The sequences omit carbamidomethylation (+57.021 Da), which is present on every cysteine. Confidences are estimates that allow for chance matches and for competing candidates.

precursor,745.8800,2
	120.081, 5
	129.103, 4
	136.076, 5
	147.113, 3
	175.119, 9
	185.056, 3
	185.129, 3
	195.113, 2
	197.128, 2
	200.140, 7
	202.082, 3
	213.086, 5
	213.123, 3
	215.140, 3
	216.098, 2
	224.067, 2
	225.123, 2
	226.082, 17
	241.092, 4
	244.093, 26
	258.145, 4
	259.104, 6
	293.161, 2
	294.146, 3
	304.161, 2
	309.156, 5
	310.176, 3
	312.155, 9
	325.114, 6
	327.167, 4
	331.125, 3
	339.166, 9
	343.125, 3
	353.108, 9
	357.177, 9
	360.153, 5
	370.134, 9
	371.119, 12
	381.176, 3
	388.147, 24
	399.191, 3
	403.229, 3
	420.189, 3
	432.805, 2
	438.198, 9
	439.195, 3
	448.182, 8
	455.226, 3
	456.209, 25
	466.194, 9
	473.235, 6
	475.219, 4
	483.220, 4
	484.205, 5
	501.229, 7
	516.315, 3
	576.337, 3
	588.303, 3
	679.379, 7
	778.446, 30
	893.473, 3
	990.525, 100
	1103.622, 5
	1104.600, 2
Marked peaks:
* 175.119 = y1 +R
* 304.161 = y2 +E
* 403.229 = y3 +V
* 516.315 = y4 +I
* 679.379 = y5 +Y
* 778.446 = y6 +V
* 893.473 = y7 +D
* 990.525 = y8 +P
* 259.104 = b3 +GSN
* 388.147 = b4 +E
* 501.229 = b5 +I
* 241.092 = b3-H2O
* 370.134 = b4-H2O
* 371.119 = b4-NH3
* 483.220 = b5-H2O
* 484.205 = b5-NH3
* 360.153 = a4
* 473.235 = a5
* 202.082 = internal SN
* 213.086 = internal PD
* 216.098 = internal NE-CO
* 226.082 = internal NE-H2O
* 244.093 = internal NE
* 312.155 = internal PDV
* 331.125 = internal SNE
* 339.166 = internal NEI-H2O
* 357.177 = internal NEI
* 475.219 = internal PDVY
* 588.303 = internal PDVYI
* 136.076 = immonium Y
Candidate sequences:
  GSNEIPDVYIVER (confidence 99%)
Mods: none
Elemental formula: C65H103N17O23
Calculated mass: 1489.7413 Da
Precursor mass error: +2.8 ppm
Explained intensity: 68%
Bond coverage: 10 of 12
Protein: WD repeat domain phosphoinositide-interacting protein 1 (WIPI1, Q5MNZ9)
Position in protein: 53-65
Species: Homo sapiens
Order taken from the database: G1-N3

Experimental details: Organism(s): Homo sapiens. For these spectra the fragmentation method was HCD.